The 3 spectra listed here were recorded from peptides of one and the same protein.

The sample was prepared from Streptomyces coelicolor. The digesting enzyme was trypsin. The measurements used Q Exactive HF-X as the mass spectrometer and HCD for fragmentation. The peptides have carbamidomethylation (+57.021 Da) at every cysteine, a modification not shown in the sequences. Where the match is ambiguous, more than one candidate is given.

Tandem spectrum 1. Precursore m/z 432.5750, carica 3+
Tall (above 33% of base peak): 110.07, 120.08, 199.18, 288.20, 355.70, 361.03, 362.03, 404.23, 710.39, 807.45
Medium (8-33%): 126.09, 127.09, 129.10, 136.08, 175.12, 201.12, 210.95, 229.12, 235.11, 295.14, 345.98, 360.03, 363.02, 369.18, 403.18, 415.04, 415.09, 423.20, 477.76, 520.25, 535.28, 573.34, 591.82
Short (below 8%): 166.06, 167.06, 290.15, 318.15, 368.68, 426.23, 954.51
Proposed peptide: ILDFPHK(+42.01)DLR (near certain, 99%)
Assignments:
m/z 175.12: y1
m/z 288.20: y2
m/z 573.34: y4
m/z 710.39: y5
m/z 355.70: y5²⁺
m/z 807.45: y6
m/z 404.23: y6²⁺
m/z 954.51: y7
m/z 477.76: y7²⁺
m/z 535.28: y8²⁺
m/z 591.82: y9²⁺
m/z 199.18: a2
m/z 201.12: internal LD-CO
m/z 229.12: internal LD
m/z 423.20: internal HK(+42.01)D
m/z 520.25: internal PHK(+42.01)D
m/z 110.07: immonium H
m/z 120.08: immonium F
m/z 126.09: immonium K(ac)-NH3

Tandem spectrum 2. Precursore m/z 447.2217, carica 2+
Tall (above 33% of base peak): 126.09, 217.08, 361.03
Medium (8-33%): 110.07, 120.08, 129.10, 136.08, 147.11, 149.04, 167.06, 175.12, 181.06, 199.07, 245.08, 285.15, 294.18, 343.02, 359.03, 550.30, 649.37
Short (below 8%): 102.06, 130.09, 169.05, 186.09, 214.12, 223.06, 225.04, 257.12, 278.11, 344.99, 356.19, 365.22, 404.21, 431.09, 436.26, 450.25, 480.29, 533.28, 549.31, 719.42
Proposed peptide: DEVNAAFK (near certain, 99%)
Assignments:
m/z 147.11: y1
m/z 294.18: y2
m/z 365.22: y3
m/z 436.26: y4
m/z 550.30: y5
m/z 649.37: y6
m/z 245.08: b2
m/z 129.10: y1-H2O
m/z 130.09: y1-NH3
m/z 217.08: a2
m/z 257.12: internal NAA
m/z 285.15: internal VNA
m/z 356.19: internal VNAA
m/z 102.06: immonium E
m/z 120.08: immonium F

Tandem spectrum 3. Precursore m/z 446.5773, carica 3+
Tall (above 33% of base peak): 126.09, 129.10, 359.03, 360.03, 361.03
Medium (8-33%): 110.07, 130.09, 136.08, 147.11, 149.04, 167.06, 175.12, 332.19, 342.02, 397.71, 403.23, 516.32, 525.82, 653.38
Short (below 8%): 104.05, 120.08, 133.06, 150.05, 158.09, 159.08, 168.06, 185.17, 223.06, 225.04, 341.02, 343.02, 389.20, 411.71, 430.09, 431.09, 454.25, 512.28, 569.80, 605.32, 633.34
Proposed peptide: KADAEK(+42.01)HIAGGAK (near certain, 98%)
Assignments:
m/z 147.11: y1
m/z 332.19: y4
m/z 403.23: y5
m/z 516.32: y6
m/z 653.38: y7
m/z 512.28: y10²⁺
m/z 569.80: y11²⁺
m/z 605.32: y12²⁺
m/z 411.71: b7²⁺
m/z 129.10: y1-H2O
m/z 130.09: y1-NH3
m/z 110.07: immonium H
m/z 126.09: immonium K(ac)-NH3

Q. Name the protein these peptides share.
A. Glyceraldehyde-3-phosphate dehydrogenase (gap, Q9Z518).

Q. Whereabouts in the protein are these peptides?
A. KADAEKHIAGGAK (104-116), ILDFPHKDLR (188-197), DEVNAAFK (256-263).

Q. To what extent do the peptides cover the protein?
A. Together they cover 31 out of 336 residues (9%).